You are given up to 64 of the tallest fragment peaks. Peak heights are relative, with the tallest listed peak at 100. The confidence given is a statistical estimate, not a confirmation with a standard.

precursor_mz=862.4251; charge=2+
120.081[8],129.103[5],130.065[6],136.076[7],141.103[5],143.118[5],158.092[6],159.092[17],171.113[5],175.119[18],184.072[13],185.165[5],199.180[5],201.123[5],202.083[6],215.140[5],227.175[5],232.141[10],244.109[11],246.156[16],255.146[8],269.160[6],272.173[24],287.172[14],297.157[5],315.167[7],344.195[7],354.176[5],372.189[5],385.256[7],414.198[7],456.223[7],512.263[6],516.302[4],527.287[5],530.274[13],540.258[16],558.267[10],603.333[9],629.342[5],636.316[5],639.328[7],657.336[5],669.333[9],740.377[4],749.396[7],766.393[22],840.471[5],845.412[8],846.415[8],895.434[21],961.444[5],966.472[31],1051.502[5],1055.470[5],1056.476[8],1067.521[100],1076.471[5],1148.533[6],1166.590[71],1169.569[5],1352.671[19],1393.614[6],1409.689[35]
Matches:
1) GSGLGWVTAEYSMLPR [near certain]
Modified residues: none; Mass error: -2.5 ppm; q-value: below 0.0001; Protein: Ribonuclease PH (rph, Q0RQL5); Position in protein: 11-26
Identified fragments:
120.081[8] unknown,129.103[5] unknown,130.065[6] unknown,136.076[7] immonium Y,141.103[5] unknown,143.118[5] GL-CO internal,158.092[6] y1-NH3,159.092[17] immonium W,171.113[5] GL internal,175.119[18] y1,184.072[13] b3-H2O,185.165[5] unknown,199.180[5] unknown,201.123[5] VT internal,202.083[6] b3,215.140[5] unknown,227.175[5] unknown,232.141[10] unknown,244.109[11] GW internal,246.156[16] unknown,255.146[8] y2-NH3,269.160[6] unknown,272.173[24] y2,287.172[14] a4,297.157[5] b4-H2O,315.167[7] b4,344.195[7] a5,354.176[5] b5-H2O,372.189[5] b5,385.256[7] y3,414.198[7] unknown,456.223[7] unknown,512.263[6] unknown,516.302[4] y4,527.287[5] unknown,530.274[13] a6,540.258[16] b6-H2O,558.267[10] b6,603.333[9] y5,629.342[5] a7,636.316[5] unknown,639.328[7] b7-H2O,657.336[5] b7,669.333[9] unknown,740.377[4] b8-H2O,749.396[7] unknown,766.393[22] y6,840.471[5] unknown,845.412[8] unknown,846.415[8] unknown,895.434[21] y7,961.444[5] unknown,966.472[31] y8,1051.502[5] unknown,1055.470[5] unknown,1056.476[8] unknown,1067.521[100] y9,1076.471[5] unknown,1148.533[6] unknown,1166.590[71] y10,1169.569[5] unknown,1352.671[19] y11,1393.614[6] unknown,1409.689[35] y12

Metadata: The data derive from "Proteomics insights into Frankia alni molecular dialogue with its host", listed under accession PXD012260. Organism: Frankia alni ACN14a. Sample conditions: strain: ACN14a. For digestion, trypsin was used. Mass spectrometer used: Q Exactive.